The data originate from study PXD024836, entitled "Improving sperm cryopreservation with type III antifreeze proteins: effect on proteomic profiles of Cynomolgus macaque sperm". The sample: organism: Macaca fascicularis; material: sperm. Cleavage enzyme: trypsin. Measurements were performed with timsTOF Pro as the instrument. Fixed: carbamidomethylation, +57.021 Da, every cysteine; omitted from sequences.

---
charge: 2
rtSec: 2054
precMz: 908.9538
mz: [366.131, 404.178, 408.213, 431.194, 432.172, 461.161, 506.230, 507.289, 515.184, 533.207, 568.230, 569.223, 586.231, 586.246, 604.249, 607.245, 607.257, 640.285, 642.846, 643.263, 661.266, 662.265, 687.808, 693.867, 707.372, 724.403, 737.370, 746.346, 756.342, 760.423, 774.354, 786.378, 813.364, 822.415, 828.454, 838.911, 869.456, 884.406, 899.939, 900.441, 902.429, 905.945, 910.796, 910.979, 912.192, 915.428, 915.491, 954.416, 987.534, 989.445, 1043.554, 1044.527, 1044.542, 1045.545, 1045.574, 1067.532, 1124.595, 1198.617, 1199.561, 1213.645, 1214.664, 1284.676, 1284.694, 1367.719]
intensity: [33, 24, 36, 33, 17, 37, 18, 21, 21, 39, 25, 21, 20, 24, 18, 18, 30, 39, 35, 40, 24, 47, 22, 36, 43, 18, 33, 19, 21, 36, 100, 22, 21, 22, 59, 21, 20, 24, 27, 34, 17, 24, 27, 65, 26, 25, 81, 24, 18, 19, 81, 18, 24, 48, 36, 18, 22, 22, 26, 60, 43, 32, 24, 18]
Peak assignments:
408.21,y3 +NFK
507.29,y4 +V
828.45,y7 +AHL
915.49,y8 +S
1043.55,y10 +GA
1213.65,y12 +GI
1284.69,y13 +A
642.85,y13^2+
432.17,b4
533.21,b5 +T
604.25,b6 +A
661.27,b7 +G
774.35,b8 +I
902.43,b10 +GA
989.45,b11 +S
1367.72,y14-H2O
586.25,b6-H2O
643.26,b7-H2O
756.34,b8-H2O
813.36,b9-H2O
884.41,b10-H2O
899.94,p-H2O^2+
900.44,p-NH3^2+
Call: SSQETAGIGASAHLVNFK
Chance of being right: 90%
Molecular formula: C78H125N23O27
Calculated mass: 1815.9115 Da
Error: -10.2 ppm
Share of listed intensity explained: 42%
Bond coverage: 9 of 17
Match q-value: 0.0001
Residues the ladder does not order: S1-E4, G9-A10, A12-L14, N16-K18